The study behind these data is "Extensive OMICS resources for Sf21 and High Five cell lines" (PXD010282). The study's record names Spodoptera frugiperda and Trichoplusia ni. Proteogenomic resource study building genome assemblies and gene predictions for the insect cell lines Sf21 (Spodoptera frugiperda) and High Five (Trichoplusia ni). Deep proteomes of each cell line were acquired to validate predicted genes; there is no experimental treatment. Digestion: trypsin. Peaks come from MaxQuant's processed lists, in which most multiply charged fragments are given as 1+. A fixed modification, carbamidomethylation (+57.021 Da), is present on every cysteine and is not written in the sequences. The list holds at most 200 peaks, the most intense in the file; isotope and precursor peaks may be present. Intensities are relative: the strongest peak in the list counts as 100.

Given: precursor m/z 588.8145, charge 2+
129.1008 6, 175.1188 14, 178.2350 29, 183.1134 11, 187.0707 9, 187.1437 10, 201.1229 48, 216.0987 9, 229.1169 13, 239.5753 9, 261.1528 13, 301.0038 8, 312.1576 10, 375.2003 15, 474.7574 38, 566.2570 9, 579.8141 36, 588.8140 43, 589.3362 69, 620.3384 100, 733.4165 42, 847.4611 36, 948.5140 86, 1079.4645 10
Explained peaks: y1 = 175.12, y5 = 620.34, y6 = 733.42, y7 = 847.46, y8 = 948.51, y8^2+ = 474.76, b2 = 229.12, b3-H2O = 312.16, a2 = 201.12, prec-H2O^2+ = 579.81, prec^2+ = 588.81, internal-TN = 216.10
Top hit: EVTNLSETKR
Estimated probability: 99%
Elemental formula: C48H85N15O19
Calculated mass: 1175.6146 Da
Error: -0.1 ppm
Intensity explained: 71%
Backbone bonds with an ion: 5 of 9
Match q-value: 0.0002
Precursor neutral mass: 1175.614 Da
Order not fixed by the main ion series: E1-V2, S6-K9